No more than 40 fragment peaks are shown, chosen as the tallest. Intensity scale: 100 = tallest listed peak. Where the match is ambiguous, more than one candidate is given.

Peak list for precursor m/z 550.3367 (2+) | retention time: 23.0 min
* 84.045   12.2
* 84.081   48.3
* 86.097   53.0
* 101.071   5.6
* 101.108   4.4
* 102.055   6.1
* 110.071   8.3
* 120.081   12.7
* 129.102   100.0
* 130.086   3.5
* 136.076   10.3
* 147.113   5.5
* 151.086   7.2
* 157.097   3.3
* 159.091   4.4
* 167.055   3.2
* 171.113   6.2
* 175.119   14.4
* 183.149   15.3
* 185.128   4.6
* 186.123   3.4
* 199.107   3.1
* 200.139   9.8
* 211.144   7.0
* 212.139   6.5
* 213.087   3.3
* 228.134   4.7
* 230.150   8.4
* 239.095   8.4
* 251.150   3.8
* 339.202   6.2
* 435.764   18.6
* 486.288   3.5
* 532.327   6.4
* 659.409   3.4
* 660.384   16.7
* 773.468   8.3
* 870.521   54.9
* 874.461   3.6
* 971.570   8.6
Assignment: KTPLQMLLR
Chance of being right: 99%
PTMs: none
Molecular formula: C49H90N14O12S
Precursor error: +0.5 ppm
Matched intensity: 53%
Backbone bonds with an ion: 6 of 8
Residues the ladder does not order: M6-L8
Marked peaks: {"84.045": "imm Q-17", "84.081": "imm K-17", "86.097": "imm L/I", "101.071": "imm Q", "101.108": "a1", "175.119": "y1", "212.139": "b2-18", "230.150": "b2", "339.202": "PLQ internal", "435.764": "y7^2", "486.288": "y8^2", "532.327": "y4", "660.384": "y5", "773.468": "y6", "870.521": "y7", "971.570": "y8"}

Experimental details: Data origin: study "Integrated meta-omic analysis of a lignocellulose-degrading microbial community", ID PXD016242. Cells separated from substrate by centrifugation, bead-beating lysis, SDS-PAGE with each lane cut into 16 slices, in-gel trypsin digestion, C18 desalting; nanoLC-MS/MS on Q Exactive, 90 min gradient, data-dependent top-10, label-free quantification. The sample: organism: SEM1b microbial consortium (Ruminiclostridium thermocellum, Coprothermobacter proteolyticus, Methanothermobacter thermautotrophicus and others); material: cells from culture; medium: spruce cellulose medium; time: 13 h. Digestion: trypsin. The mass spectrometer used was Q Exactive, with HCD as the fragmentation method.